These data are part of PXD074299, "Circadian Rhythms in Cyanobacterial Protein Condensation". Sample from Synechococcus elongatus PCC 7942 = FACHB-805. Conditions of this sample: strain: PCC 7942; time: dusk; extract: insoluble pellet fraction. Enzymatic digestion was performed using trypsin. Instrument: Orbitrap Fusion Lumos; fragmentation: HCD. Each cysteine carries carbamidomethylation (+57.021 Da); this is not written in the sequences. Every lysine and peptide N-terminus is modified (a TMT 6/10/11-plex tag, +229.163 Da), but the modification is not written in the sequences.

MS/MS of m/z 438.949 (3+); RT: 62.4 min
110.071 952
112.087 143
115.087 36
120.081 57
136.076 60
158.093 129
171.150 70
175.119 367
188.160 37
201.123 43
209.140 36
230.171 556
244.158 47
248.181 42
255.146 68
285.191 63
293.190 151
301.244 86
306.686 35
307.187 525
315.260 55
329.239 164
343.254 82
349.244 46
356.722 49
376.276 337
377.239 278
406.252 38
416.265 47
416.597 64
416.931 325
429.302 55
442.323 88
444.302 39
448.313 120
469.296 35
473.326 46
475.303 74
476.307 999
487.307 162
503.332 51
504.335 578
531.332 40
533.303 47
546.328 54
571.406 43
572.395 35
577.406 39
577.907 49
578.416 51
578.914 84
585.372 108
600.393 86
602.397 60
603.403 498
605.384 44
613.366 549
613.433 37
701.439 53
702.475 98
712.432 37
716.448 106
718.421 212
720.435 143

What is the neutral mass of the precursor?
That works out to 1313.825 Da: (m/z − 1.00728) × 3.

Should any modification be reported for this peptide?
None.

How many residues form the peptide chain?
It has 7 residues.

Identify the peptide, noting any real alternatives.
  FVHVVQK [0.99]

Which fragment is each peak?
110.071: immonium H, 120.081: immonium F, 230.171: whole tag, 244.158: y2-NH3++, 307.187: b3++, 349.244: a1, 356.722: b4++, 376.276: y1, 377.239: b1, 406.252: b5++, 448.313: a2, 476.307: b2, 487.307: y2-NH3, 504.335: y2, 585.372: a3, 603.403: y3, 613.366: b3, 702.475: y4, 712.432: b4

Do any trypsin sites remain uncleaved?
Missed sites: 0.